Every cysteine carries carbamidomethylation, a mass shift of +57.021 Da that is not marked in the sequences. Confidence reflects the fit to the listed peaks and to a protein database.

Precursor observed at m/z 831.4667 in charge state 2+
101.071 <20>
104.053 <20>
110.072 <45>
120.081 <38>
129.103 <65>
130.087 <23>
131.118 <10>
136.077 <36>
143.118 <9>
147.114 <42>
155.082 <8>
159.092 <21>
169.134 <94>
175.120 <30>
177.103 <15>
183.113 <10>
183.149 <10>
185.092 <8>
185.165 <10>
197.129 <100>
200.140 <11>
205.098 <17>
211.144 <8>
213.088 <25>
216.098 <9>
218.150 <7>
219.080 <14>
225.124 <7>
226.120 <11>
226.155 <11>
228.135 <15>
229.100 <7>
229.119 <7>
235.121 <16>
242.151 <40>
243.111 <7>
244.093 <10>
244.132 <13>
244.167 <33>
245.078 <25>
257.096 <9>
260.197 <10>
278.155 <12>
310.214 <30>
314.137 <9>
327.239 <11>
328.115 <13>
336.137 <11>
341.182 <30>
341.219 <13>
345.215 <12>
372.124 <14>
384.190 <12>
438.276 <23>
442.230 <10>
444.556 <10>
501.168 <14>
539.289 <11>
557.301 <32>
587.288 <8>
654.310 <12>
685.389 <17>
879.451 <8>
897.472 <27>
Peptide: PVLQVIDPDKPDTPK [99%]
Molecular formula: C75H124N18O24; Calculated mass: 1660.9036 Da; Intensity explained: 50%; Cleavages seen: 9 of 14; Specificity: one end was not made by the enzyme; Order not shown by the fragments: P1-V2, V5-D7, P8-D9, P11-D12
Identified fragments:
197.129 → b2
169.134 → a2
129.103 → y1-H2O
147.114 → y1
244.167 → y2
557.301 → y5
341.182 → internal PDK
310.214 → b3
897.472 → y8
438.276 → b4
130.087 → y1-NH3
101.071 → immonium Q
685.389 → y6
341.219 → internal VLQ
328.115 → internal DPD
654.310 → internal PDKPDT
345.215 → y3
226.155 → y2-H2O
539.289 → y5-H2O
442.230 → y4-H2O
314.137 → internal PDT

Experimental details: Species listed for the study: Rattus norvegicus and Clonorchis sinensis. Proteins in urea lysis buffer were acetone precipitated, reduced, alkylated and trypsin digested, then desalted on Strata X SPE. NanoLC (EASY-nLC 1000, C18) coupled to an LTQ Orbitrap Elite, data-dependent top-20 HCD. Conditions of this sample: time: adult stage. The proteins underwent trypsin digestion. The data come from LTQ Orbitrap Elite.